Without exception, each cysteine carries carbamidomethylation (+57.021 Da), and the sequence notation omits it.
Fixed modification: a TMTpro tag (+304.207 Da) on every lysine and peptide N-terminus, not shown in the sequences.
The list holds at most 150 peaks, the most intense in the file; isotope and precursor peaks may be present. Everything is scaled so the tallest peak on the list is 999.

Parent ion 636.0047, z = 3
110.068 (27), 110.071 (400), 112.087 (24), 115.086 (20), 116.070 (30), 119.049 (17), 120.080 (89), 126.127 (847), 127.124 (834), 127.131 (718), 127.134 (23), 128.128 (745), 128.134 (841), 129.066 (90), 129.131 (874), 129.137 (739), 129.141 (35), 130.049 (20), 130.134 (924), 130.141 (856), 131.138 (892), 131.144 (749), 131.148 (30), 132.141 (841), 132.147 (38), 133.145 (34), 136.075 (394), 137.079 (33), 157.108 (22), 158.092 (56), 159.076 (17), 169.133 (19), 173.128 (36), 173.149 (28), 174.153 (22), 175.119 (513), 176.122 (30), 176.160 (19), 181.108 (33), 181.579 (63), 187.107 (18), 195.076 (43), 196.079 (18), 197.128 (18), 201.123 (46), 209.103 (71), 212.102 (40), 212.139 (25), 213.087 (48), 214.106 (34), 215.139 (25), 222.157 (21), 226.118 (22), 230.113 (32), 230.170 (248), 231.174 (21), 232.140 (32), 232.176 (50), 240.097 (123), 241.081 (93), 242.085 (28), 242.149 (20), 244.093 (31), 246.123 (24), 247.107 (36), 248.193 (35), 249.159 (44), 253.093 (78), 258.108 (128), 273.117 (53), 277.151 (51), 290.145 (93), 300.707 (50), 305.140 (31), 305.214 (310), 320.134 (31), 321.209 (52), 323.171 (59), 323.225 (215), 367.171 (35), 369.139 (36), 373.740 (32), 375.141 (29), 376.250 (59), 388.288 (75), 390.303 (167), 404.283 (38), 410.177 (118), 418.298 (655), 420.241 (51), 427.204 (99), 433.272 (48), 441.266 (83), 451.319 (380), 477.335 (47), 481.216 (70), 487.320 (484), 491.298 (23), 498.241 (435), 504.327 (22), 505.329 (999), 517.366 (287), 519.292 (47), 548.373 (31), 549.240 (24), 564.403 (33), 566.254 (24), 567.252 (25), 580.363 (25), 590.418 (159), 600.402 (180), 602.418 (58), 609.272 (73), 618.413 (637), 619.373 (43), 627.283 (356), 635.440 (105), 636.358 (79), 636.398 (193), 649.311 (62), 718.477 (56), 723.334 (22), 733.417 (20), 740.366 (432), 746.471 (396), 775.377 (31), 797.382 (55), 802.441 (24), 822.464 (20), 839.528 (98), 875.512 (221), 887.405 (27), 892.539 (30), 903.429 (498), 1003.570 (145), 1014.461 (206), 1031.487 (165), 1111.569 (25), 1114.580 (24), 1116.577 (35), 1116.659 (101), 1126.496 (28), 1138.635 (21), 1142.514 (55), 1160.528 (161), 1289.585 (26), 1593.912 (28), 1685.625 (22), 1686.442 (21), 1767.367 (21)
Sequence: LSLQEQYLEAHDR (99%)
Mods: only the fixed ones
Calculated mass: 1904.9917 Da
Mass error: +0.3 ppm
Share of listed intensity explained: 82%
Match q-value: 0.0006
Neutral mass: 1904.992 Da
Termini: one end was not made by the enzyme
Fragment annotation:
110.071	Imm-H
112.087	Imm-R-NH3
126.127	reporter
127.124	reporter
127.131	reporter
127.134	reporter
128.128	reporter
128.134	reporter
129.131	reporter
129.137	reporter
129.141	reporter
130.134	reporter
130.141	reporter
131.138	reporter
131.144	reporter
131.148	reporter
132.141	reporter
132.147	reporter
133.145	reporter
136.075	Imm-Y
137.079	Imm-Y M+1
157.108	y1-H2O
158.092	y1-NH3
173.128	int. SL-CO
175.119	y1
176.122	y1 M+1
181.108	int. AH-CO
201.123	int. SL
209.103	int. AH
214.106	y3^2
230.113	int. QE-CO
240.097	int. QE-H2O
242.149	int. LQ
249.159	int. YL-CO
253.093	int. HD
258.108	int. QE
273.117	y2-NH3
277.151	int. YL
290.145	y2
305.140	y5-H2O^2
305.214	whole tag
390.303	a1
410.177	y3-NH3
418.298	b1
427.204	y3
477.335	a2
481.216	y4-NH3
487.320	b2-H2O
498.241	y4
505.329	b2
590.418	a3
600.402	b3-H2O
609.272	y5-H2O
618.413	b3
627.283	y5
718.477	a4
723.334	y6-NH3
740.366	y6
746.471	b4
875.512	b5
903.429	y7
1003.570	b6
1014.461	y8-NH3
1031.487	y8
1142.514	y9-H2O
1160.528	y9

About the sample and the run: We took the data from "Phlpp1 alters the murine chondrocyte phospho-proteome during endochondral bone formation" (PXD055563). Organism of origin: Mus musculus. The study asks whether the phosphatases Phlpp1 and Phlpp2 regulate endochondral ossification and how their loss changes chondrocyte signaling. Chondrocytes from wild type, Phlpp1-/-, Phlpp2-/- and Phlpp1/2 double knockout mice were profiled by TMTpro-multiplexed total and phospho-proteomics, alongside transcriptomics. Digested with trypsin. What were the spectra measured on? Orbitrap Fusion Lumos.